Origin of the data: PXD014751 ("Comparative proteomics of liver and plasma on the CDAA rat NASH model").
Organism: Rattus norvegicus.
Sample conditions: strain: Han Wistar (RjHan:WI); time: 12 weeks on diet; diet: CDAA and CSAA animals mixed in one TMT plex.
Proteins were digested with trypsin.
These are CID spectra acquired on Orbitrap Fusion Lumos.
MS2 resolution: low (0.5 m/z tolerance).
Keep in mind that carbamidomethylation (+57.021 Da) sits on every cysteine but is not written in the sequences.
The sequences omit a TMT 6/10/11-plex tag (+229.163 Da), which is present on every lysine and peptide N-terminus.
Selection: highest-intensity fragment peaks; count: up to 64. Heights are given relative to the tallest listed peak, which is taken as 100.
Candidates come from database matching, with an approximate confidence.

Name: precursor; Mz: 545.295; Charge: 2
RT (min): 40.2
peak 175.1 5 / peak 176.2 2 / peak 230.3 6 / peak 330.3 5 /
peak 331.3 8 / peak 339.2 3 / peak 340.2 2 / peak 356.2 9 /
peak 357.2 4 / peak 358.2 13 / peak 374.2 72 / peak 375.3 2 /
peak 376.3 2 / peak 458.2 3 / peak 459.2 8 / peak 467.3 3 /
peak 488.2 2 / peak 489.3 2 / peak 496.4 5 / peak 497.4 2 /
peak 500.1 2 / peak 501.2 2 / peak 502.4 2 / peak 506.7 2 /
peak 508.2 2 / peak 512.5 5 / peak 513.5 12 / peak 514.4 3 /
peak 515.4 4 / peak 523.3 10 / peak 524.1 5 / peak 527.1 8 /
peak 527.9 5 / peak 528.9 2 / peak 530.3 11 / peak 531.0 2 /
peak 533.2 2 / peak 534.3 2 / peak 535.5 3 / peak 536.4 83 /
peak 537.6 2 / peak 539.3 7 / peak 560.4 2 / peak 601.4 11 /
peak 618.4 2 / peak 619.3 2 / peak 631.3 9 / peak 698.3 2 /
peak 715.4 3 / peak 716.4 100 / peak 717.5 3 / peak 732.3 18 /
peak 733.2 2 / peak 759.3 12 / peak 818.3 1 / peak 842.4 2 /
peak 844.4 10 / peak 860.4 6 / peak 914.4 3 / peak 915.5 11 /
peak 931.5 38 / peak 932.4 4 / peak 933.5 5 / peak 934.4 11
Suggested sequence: QTAADQAR
Confidence: almost certain, 99%
Monoisotopic mass: 1088.5777 Da; Share of listed intensity explained: 64%; Bonds covered: 7 of 7; Species: Gallus gallus
Labelled peaks: 175.1 [y1] | 330.3 [a1] | 356.2 [y3-H2O] | 358.2 [b1] | 374.2 [y3] | 375.3 [y3+i] | 459.2 [b2] | 489.3 [y4] | 530.3 [b3] | 536.4 [prec-H2O^2] | 560.4 [y5] | 601.4 [b4] | 631.3 [y6] | 716.4 [b5] | 717.5 [b5+i] | 732.3 [y7] | 733.2 [y7+i] | 844.4 [b6] | 915.5 [b7]